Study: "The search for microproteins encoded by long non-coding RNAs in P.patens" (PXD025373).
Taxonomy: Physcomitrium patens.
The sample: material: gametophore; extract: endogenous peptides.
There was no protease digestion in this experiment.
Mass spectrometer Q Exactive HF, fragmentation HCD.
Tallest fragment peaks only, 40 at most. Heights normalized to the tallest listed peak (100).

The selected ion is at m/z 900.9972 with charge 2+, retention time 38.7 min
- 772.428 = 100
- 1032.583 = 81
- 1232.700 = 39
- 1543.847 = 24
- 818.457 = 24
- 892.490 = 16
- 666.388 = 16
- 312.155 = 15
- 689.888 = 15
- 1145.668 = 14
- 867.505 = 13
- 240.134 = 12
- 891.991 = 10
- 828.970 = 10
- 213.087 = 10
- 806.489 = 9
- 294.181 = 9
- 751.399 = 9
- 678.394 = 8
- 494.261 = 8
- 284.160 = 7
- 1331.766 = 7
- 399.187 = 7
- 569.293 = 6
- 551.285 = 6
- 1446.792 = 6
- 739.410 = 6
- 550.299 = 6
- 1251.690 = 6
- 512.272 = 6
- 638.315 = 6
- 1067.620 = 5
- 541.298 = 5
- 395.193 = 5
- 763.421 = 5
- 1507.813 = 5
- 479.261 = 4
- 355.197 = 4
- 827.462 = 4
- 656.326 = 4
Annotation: y14 2+ (772.428) | y9 (1032.583) | y11 (1232.700) | y14 (1543.847) | b16 2+ (818.457) | p-NH3 2+ (892.490) | y12 2+ (666.388) | internal PDV (312.155) | y10 (1145.668) | b3-H2O (240.134) | p-H2O 2+ (891.991) | y15 2+ (828.970) | internal PD (213.087) | y7 (806.489) | y2 (294.181) | b8-H2O (751.399) | y6 (678.394) | y12 (1331.766) | internal PDVS (399.187) | b6 (569.293) | b6-H2O (551.285) | y13 (1446.792) | y5 (550.299) | b12 (1251.690) | internal PDVSL (512.272) | b7-H2O (638.315) | a6 (541.298) | y14-H2O 2+ (763.421) | b15 (1507.813) | y4 (479.261) | b4 (355.197) | b7 (656.326)
Match: GSLPDVSLPEKKAGQKF
Match probability: 99%
Modifications: none; Calculated mass: 1799.9781 Da; Precursor mass error: +0.9 ppm; Explained intensity: 89%; Cleavages seen: 13 of 16; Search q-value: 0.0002